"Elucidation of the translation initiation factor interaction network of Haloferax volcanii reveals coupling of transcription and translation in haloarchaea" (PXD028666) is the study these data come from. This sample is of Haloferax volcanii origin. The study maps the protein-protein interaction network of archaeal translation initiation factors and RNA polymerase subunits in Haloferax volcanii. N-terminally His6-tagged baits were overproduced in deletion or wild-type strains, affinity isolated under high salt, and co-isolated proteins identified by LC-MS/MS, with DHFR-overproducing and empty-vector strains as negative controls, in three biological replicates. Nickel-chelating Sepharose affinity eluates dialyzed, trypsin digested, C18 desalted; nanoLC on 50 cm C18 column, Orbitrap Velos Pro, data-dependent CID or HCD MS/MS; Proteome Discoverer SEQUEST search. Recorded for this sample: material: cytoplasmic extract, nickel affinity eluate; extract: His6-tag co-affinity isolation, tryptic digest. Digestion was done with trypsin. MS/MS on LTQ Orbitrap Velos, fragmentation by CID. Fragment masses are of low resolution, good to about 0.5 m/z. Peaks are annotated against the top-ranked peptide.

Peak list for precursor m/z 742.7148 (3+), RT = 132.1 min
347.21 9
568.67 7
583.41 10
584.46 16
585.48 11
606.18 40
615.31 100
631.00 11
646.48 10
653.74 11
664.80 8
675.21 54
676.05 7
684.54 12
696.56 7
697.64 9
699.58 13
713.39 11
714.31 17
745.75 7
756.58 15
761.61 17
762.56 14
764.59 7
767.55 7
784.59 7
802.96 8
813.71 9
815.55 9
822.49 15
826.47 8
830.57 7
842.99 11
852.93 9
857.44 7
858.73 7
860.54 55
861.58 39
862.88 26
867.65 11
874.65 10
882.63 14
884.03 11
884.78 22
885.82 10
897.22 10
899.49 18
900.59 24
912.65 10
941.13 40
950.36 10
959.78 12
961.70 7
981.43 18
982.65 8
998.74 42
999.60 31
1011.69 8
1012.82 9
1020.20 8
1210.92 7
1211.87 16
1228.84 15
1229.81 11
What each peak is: 347.21 (y3 +EAK), 646.48 (y5 +WL), 761.61 (y6 +D), 860.54 (y7 +V), 959.78 (y8 +V), 1228.84 (y11 +PAT), 615.31 (y11(2+)), 664.80 (y12(2+) +V), 584.46 (b6), 784.59 (b8 +EA), 899.49 (b9 +D), 998.74 (b10 +V), 884.03 (b17(2+)), 1210.92 (y11-H2O), 606.18 (y11-H2O(2+)), 1012.82 (y19-H2O(2+)), 696.56 (b7-NH3), 767.55 (b8-NH3), 882.63 (b9-NH3), 675.21 (b14-H2O(2+)), 756.58 (a8), 861.58 (y7 isotope), 999.60 (b10 isotope), 1229.81 (y11 isotope)
Interpretation: ALNDAVEADVPATVVDWLEAK
Conf.: firm, 99%
Other candidates: -
Share of listed intensity explained: 54%; Bonds covered: 10 of 20; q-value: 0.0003; Protein's organism: Haloferax volcanii